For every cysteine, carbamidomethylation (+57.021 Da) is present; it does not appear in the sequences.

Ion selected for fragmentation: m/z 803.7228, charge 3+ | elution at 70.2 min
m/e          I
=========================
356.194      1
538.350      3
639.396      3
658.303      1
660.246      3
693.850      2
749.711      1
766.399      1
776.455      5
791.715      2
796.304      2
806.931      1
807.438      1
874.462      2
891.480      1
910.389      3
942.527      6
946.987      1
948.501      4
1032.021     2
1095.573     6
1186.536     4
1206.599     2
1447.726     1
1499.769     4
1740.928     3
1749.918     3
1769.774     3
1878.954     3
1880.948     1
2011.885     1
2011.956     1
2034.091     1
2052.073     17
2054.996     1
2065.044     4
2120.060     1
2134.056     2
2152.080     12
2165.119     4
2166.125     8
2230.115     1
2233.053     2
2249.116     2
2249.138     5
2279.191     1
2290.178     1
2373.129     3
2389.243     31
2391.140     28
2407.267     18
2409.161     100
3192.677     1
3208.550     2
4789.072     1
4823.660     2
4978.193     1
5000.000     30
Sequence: CPSWEHIIYQFGDHTHLIR (confidence 0.99)
Formula: C110H157N31O29S; Calculated monoisotopic mass: 2408.1484 Da; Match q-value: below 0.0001; Neutral mass: 2408.147 Da; Residues the ladder does not order: H16-R19
What each peak is: 538.35 -> y4+, 639.40 -> y5+, 776.46 -> y6+, 891.48 -> y7+, 948.50 -> y8+, 1095.57 -> y9+, 693.85 -> y11++, 1499.77 -> y12+, 806.93 -> y13++, 1749.92 -> y14+, 1878.95 -> y15+, 2065.04 -> y16+, 2152.08 -> y17+, 2249.12 -> y18+, 660.25 -> b5+, 910.39 -> b7+, 1186.54 -> b9+, 874.46 -> y7-NH3+, 1206.60 -> y10-NH3+, 2134.06 -> y17-H2O+, 2409.16 -> precursor+, 807.44 -> y13++ isotope

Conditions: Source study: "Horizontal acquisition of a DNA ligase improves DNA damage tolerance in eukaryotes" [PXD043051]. The sample material stems from Adineta vaga. Digest: trypsin. The instrument was timsTOF Pro.